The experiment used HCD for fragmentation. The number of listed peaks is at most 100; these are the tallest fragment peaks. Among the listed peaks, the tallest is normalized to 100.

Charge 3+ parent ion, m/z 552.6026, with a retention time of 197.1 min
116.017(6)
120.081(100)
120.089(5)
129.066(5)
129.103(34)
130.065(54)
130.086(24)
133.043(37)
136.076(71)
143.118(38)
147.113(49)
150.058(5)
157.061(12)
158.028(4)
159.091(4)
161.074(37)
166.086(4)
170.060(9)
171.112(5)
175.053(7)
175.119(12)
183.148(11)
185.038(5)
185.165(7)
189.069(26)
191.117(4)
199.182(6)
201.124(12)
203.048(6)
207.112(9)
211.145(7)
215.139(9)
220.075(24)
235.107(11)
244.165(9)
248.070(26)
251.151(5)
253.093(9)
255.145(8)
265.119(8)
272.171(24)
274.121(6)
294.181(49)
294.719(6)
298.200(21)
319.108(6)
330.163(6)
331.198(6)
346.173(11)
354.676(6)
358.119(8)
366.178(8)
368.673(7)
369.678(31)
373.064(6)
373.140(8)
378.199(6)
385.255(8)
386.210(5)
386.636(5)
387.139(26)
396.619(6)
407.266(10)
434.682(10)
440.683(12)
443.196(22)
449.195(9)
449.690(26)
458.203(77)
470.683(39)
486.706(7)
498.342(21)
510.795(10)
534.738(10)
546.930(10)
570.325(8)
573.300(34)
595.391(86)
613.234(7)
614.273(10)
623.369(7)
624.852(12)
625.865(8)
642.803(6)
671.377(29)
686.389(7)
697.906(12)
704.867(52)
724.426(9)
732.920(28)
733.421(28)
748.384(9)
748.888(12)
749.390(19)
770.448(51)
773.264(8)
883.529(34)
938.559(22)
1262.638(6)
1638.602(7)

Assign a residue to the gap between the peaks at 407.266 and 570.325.
Peak-to-peak difference 163.059; matches tyrosine (Y), residue mass 163.063.

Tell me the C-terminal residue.
Lysine, K.

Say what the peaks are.
m/z 147.113: y1
m/z 294.181: y2
m/z 407.266: y3
m/z 570.325: y4
m/z 671.377: y5
m/z 770.448: y6
m/z 883.529: y7
m/z 510.795: y8++
m/z 624.852: y10++
m/z 704.867: y11++
m/z 748.384: y12++
m/z 248.070: b2
m/z 773.264: b6
m/z 387.139: b6++
m/z 129.103: y1-H2O
m/z 130.086: y1-NH3
m/z 534.738: b9-H2O++
m/z 133.043: a1
m/z 220.075: a2
m/z 546.930: p-NH3+++
m/z 366.178: internal LDH
m/z 378.199: internal TYL
m/z 120.081: immonium F
m/z 136.076: immonium Y
m/z 748.888: y12++ isotope
m/z 749.390: y12++ 2nd isotope

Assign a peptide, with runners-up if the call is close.
C[Carbamidomethyl]SC[Carbamidomethyl]LDHIVTYLFK - 99%

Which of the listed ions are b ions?
b2 and b6.

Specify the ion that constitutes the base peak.
The ion at m/z 120.081 is immonium F, corresponding to the immonium ion of phenylalanine.